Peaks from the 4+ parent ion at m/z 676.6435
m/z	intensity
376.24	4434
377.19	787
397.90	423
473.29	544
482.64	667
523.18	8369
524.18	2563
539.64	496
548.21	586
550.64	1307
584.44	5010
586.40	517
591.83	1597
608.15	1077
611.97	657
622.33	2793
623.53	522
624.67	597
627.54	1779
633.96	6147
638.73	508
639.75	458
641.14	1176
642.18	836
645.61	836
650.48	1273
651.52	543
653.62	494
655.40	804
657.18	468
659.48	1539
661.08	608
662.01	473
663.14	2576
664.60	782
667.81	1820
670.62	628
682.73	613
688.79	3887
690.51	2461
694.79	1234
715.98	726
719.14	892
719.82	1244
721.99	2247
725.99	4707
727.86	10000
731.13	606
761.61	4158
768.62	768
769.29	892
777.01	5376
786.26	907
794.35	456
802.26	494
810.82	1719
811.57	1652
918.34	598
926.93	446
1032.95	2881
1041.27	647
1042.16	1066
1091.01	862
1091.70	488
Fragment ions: 376.24 = y1, 523.18 = y2, 622.33 = y3, 591.83 = y8++, 627.54 = y9++, 663.14 = y10++, 719.82 = y11++, 769.29 = y12++, 794.35 = b6, 584.44 = b10++, 633.96 = b11++, 690.51 = b12++, 725.99 = b13++, 761.61 = b14++, 810.82 = b15++, 1091.01 = b20++, 377.19 = y1 iso1, 524.18 = y2 iso1, 623.53 = y3 iso1
Call: [TMT6plex]-IIPAVASTNAVIAAVC[Carbamidomethyl]ATEVFK[TMT6plex]
Posterior probability: 90%
PTMs: a TMT 6/10/11-plex tag on the N-terminus, carbamidomethylation on C16 and a TMT 6/10/11-plex tag on K22; Calculated mass: 2702.5447 Da; Bonds covered: 10 of 21; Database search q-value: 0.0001; From protein: NEDD8-activating enzyme E1 catalytic subunit (Uba3, Q8C878); Residues: 309-330; Species: Mus musculus; Precursor neutral mass: 2702.545 Da

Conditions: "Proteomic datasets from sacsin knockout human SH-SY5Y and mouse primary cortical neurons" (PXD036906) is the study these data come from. The material is from Mus musculus. Proteolysis: trypsin. Method used for fragmentation: CID. Fragment tolerance: 0.5 m/z.